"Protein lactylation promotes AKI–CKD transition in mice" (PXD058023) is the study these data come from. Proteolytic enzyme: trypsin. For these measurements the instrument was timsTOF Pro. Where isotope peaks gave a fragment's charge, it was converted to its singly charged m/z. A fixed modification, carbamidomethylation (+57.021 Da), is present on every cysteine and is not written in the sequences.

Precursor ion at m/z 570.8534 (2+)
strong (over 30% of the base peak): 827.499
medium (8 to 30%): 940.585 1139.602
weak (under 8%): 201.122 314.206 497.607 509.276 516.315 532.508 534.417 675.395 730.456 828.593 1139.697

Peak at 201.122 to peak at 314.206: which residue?
Observed difference: 113.084. Matching residue: leucine or isoleucine (L/I). Residue mass: 113.084.

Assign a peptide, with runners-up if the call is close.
{"SLLPK[hydroxyisobutyryl]EIVR": 0.90}

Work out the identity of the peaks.
201.122 → b_2
314.206 → b_3
516.315 → y_4
730.456 → y_5
827.499 → y_6
940.585 → y_7

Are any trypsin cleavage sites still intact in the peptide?
There are none.